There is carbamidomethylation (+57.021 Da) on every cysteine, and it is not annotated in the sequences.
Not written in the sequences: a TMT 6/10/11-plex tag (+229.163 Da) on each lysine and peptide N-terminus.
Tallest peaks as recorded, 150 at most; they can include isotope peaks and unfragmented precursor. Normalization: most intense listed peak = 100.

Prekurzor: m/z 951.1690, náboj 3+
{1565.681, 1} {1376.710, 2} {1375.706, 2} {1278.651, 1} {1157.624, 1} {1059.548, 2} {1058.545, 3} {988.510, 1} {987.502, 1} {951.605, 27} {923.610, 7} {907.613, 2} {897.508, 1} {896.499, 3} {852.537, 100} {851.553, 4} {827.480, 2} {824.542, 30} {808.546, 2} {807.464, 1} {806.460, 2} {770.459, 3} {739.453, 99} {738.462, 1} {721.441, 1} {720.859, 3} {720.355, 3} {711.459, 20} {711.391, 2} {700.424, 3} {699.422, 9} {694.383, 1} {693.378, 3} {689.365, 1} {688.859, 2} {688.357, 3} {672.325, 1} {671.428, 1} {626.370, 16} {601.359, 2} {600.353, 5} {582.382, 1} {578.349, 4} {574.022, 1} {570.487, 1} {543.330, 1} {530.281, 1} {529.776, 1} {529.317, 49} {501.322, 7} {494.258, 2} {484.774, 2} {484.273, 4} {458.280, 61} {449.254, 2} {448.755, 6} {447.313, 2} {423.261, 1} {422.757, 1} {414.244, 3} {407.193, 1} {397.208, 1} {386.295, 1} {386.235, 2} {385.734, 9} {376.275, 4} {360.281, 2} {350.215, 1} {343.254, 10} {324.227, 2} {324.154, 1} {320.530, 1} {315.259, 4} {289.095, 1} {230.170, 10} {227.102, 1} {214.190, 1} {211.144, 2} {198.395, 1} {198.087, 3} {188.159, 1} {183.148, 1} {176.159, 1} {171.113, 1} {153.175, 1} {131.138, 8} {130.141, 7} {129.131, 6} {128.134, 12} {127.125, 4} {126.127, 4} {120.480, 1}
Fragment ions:
376.28 → y1
447.31 → y2
578.35 → y3
693.38 → y4
806.46 → y5
720.36 → y10 2+
543.33 → b3
600.35 → b4
699.42 → b5
770.46 → b6
827.48 → b7
987.50 → b8
1058.55 → b9
1157.62 → b10
1278.65 → y9-CH4SO
1375.71 → y10-CH4SO
688.36 → y10-CH4SO 2+
671.43 → a5
230.17 → whole tag
126.13 → reporter ion
127.13 → reporter ion
128.13 → reporter ion
129.13 → reporter ion
130.14 → reporter ion
131.14 → reporter ion
601.36 → b4 iso1
688.86 → y10-CH4SO 2+ iso1
689.37 → y10-CH4SO 2+ iso2
694.38 → y4 iso1
700.42 → b5 iso1
720.86 → y10 2+ iso1
807.46 → y5 iso1
988.51 → b8 iso1
1059.55 → b9 iso1
1376.71 → y10-CH4SO iso1
Putative peptide: ELAGVAGCAVAIAPPEM[Oxidation]YIDMAK (0.90)
Modified residues: oxidation on M17
Elemental formula: C120[13C]8H209N27[15N]2O37S3
Bonds covered: 14 of 22
Neutral mass: 2850.485 Da
Residues whose order the peaks leave open: E1-A3, A11-A13, P14-Y18

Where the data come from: Proteins were digested with trypsin.